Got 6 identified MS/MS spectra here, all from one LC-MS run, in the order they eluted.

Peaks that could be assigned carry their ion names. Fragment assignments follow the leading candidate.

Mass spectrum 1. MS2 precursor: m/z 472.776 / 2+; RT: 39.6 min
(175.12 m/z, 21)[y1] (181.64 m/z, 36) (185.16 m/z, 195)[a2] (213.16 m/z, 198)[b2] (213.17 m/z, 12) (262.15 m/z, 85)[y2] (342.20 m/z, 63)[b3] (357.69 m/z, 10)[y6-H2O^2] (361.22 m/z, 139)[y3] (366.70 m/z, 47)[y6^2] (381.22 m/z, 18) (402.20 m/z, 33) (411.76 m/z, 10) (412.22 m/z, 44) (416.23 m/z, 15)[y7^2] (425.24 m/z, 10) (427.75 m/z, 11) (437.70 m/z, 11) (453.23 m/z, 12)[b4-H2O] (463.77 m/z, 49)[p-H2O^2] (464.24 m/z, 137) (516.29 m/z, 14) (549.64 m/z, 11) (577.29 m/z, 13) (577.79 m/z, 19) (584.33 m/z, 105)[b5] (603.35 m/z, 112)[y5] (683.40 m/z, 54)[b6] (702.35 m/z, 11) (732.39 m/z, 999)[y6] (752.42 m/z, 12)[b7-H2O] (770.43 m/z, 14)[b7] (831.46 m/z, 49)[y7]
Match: IVEEIVSR
Estimated confidence: very strong
Could also be: none
PTMs: none
Monoisotopic mass: 943.5338 Da
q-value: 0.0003

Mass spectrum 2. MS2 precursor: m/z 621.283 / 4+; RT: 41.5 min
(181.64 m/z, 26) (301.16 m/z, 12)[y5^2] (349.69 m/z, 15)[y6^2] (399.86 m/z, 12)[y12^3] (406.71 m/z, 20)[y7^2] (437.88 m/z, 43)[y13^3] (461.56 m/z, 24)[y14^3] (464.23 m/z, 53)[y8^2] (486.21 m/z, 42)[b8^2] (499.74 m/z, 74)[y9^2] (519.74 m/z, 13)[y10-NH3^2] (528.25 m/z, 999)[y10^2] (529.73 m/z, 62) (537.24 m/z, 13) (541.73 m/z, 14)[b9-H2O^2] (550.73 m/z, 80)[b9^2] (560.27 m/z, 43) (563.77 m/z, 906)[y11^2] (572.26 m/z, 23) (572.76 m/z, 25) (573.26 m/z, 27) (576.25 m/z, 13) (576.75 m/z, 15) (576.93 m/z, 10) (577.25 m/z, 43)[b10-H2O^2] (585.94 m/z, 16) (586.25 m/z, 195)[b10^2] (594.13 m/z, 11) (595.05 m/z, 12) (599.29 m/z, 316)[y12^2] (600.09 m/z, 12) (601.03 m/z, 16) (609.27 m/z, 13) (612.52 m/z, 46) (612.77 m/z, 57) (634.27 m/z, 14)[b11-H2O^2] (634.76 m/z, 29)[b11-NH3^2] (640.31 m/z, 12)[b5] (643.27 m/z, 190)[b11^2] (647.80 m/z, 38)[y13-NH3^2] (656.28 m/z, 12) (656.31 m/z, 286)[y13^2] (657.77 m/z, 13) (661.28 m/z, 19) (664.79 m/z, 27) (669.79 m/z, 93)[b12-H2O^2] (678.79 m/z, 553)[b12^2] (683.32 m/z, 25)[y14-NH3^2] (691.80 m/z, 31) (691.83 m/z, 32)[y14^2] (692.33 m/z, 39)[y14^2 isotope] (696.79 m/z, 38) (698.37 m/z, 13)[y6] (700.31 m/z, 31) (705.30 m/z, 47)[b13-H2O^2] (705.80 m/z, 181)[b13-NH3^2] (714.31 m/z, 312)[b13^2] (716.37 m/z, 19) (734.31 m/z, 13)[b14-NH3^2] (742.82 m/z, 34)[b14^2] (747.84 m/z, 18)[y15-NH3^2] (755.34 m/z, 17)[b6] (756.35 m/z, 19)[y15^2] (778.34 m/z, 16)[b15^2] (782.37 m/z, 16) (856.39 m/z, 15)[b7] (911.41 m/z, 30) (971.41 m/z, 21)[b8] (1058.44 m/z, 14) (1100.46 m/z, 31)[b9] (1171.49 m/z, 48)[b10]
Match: LEM[+15.9949]HIDTDEANAAGADNPHAFAR
Estimated confidence: very strong
Could also be: none
PTMs: oxidation on M3
Monoisotopic mass: 2481.0979 Da
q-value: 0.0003

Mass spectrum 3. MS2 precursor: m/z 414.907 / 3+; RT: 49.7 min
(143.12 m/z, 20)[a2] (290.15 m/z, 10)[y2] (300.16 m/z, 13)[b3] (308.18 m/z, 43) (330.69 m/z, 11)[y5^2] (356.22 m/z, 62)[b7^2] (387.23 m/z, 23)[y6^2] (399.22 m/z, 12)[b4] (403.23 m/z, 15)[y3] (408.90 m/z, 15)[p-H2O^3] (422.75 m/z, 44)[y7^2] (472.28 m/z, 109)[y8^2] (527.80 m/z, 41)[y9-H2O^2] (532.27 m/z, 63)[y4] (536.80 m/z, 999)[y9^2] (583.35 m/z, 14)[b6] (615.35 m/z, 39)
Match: GIEVALKELDR
Estimated confidence: very strong
Could also be: none
PTMs: none
Monoisotopic mass: 1241.6980 Da
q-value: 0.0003

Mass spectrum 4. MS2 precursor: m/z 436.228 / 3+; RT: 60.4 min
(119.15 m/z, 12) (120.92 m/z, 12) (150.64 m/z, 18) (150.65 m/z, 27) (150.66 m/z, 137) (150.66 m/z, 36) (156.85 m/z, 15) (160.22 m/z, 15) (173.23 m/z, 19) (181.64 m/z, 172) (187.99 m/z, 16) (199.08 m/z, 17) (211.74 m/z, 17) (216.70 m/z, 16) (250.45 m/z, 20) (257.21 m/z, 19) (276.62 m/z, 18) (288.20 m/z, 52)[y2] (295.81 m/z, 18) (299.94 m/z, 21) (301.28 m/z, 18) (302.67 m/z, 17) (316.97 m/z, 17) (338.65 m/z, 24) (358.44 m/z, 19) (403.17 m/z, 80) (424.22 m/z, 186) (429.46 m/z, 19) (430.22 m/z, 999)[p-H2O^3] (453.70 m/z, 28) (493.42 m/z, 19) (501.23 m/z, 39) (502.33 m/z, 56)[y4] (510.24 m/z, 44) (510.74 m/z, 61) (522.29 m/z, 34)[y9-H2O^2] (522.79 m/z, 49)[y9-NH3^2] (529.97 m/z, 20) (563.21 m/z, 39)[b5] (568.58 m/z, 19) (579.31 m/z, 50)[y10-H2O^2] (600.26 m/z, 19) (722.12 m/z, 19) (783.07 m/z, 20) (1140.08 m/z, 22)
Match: MNTSELETLIR
Estimated confidence: strong
Could also be: none
PTMs: none
Monoisotopic mass: 1305.6599 Da
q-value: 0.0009

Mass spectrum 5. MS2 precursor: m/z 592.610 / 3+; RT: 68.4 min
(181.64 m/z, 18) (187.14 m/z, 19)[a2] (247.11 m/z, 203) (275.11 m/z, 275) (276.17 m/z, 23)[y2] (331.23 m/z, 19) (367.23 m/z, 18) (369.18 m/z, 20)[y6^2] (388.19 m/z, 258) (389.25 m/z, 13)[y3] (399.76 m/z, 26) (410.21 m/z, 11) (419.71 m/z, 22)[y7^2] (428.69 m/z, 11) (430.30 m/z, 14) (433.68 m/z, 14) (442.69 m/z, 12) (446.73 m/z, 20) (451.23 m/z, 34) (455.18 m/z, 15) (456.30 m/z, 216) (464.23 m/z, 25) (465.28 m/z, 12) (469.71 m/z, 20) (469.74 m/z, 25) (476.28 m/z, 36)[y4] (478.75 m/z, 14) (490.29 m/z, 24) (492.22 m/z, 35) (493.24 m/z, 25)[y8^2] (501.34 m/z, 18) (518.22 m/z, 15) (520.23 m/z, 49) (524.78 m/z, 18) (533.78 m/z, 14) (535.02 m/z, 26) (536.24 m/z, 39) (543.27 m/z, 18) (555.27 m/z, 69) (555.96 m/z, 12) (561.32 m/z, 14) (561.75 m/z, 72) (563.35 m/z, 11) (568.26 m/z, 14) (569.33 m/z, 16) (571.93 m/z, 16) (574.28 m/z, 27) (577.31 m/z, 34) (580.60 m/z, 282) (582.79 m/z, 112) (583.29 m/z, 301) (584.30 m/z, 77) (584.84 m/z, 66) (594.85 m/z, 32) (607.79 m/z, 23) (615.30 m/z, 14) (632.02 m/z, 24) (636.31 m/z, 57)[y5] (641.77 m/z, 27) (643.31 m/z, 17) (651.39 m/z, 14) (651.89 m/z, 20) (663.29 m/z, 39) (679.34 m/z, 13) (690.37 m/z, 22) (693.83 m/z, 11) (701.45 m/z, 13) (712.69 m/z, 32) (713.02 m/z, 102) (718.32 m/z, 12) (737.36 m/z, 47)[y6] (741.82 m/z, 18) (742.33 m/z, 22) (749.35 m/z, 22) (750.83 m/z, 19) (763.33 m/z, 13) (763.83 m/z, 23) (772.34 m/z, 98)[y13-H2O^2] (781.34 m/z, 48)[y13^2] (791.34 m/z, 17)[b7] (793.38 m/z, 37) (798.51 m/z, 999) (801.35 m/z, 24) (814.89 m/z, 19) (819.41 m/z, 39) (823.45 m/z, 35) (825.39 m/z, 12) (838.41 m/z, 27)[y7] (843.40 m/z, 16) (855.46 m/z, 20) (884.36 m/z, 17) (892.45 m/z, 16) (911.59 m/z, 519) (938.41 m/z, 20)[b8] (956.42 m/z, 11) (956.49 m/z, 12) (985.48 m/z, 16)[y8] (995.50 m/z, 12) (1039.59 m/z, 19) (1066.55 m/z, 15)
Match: TLGEMMQFTTC[+57.0215]SITR
Estimated confidence: strong
Could also be: none
PTMs: carbamidomethylation on C11
Monoisotopic mass: 1774.8052 Da
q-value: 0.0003

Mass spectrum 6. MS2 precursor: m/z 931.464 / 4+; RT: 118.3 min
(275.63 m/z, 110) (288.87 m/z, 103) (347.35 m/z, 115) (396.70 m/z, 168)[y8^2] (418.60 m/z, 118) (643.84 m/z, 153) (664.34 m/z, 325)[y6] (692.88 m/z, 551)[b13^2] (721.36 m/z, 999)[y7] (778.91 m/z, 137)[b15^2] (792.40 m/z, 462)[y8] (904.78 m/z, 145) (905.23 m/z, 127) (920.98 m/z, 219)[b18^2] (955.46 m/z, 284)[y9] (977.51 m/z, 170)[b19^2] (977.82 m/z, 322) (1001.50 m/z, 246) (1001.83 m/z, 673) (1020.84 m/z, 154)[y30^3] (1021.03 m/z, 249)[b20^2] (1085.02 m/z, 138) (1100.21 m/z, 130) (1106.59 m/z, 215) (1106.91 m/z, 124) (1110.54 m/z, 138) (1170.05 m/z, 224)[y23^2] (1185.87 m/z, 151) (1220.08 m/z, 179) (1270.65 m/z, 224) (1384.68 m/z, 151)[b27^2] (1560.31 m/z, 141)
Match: LTGDYLHTSAIIVGDGQVLSAVNDVNDYAGPATGYR
Estimated confidence: strong
Could also be: none
PTMs: none
Monoisotopic mass: 3721.8224 Da
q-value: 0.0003

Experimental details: The sample originates from Salmonella enterica subsp. enterica serovar Typhimurium str. LT2. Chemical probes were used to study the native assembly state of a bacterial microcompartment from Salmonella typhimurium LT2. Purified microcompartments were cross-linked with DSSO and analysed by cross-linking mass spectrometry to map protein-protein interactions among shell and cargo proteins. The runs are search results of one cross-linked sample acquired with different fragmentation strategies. Conditions of this sample: strain: LT2; treatment: DSSO cross-linker. Digestion of the proteins employed trypsin. Spectra were recorded on Orbitrap Fusion Lumos using CID fragmentation.